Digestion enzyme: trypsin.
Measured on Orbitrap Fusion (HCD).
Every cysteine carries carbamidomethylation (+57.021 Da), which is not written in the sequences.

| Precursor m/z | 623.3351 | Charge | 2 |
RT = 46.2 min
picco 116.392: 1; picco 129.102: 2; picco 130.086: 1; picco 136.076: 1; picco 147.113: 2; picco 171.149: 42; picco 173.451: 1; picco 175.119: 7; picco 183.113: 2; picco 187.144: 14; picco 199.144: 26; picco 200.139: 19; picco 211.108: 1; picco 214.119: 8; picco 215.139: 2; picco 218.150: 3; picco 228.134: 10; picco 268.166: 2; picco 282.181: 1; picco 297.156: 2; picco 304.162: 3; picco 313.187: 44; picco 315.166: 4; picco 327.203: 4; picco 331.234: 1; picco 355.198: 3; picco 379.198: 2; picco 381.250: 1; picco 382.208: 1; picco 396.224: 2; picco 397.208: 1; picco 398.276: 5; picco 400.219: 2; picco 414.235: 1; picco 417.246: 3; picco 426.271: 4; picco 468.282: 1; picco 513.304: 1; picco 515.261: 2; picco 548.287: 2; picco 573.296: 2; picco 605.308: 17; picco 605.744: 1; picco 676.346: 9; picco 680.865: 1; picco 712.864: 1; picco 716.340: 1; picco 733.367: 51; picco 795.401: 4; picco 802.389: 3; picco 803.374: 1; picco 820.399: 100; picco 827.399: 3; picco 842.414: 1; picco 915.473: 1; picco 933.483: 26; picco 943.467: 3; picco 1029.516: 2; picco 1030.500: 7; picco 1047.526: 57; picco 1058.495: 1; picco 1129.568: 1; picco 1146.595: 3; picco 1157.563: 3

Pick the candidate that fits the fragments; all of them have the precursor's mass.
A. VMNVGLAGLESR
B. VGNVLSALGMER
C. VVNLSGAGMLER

Chosen: C (VVNLSGAGMLER).

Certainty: very strong
Peak annotations: 820.399 [y8], 1047.526 [y10], 733.367 [y7], 313.187 [b3], 171.149 [a2], 933.483 [y9], 199.144 [b2], 200.139 [NL-CO internal], 605.308 [y5], 228.134 [NL internal], 676.346 [y6], 214.119 [VN internal], 175.119 [y1], 1030.500 [y10-NH3], 398.276 [a4], 426.271 [b4], 327.203 [VNL internal], 315.166 [NLS internal], 1146.595 [y11], 802.389 [y8-H2O], 417.246 [y3], 304.162 [y2], 548.287 [y4], 297.156 [NLS-H2O internal], 1029.516 [y10-H2O], 515.261 [y10-H2O++], 400.219 [y3-NH3], 513.304 [b5], 915.473 [y9-H2O], 803.374 [y8-NH3], 414.235 [VNLS internal], 1129.568 [y11-NH3], 716.340 [y7-NH3]